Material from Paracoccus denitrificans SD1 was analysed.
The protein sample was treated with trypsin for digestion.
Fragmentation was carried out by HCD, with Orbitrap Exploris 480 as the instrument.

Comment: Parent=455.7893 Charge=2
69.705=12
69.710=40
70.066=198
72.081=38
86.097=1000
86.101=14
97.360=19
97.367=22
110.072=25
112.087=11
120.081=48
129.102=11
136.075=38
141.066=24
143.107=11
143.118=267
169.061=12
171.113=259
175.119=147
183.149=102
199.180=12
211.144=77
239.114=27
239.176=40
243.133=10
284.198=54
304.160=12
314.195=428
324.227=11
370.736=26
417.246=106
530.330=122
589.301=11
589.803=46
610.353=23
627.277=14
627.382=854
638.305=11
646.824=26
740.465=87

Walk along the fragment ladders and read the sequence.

The precursor's neutral mass is 909.564 Da, given m/z 455.7893 and charge 2+.

Series: y; read from: C-terminus; start: water plus a proton (19.018):
y1 175.119: +156.101 = R
y2 304.160: +129.041 = E
y3 417.246: +113.086 = L/I
y4 530.330: +113.084 = L/I
y5 627.382: +97.052 = P
y6 740.465: +113.083 = L/I
Step from the last y ion to MH+: 170.11 = a gap that may be A + V, or G + L/I (this step gives no order)

b series from the N-terminal end, starting value H+ (1.007):
b2 171.113: +170.106 = a gap that may be A + V, or G + L/I (this step gives no order)
b3 284.198: +113.085 = L/I

These steps get as far as [170.106]LPLLER, leaving the gaps open. Each L may be isoleucine.

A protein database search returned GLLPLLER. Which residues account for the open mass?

170.106: GL, 170.106 by calculation
Whole peptide: calculated 909.565 Da, measured 909.564.

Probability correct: 99%
Ions assigned: 86.097 is L/I immonium; 627.382 is y5; 314.195 is y5 2+; 143.118 is a2; 171.113 is b2; 70.066 is P immonium; 175.119 is y1; 530.330 is y4; 417.246 is y3; 183.149 is internal LP-CO; 740.465 is y6; 211.144 is internal LP; 284.198 is b3; 370.736 is y6 2+; 610.353 is y5-NH3; 304.160 is y2; 324.227 is internal LLP; 112.087 is R-NH3 immonium; 243.133 is internal LE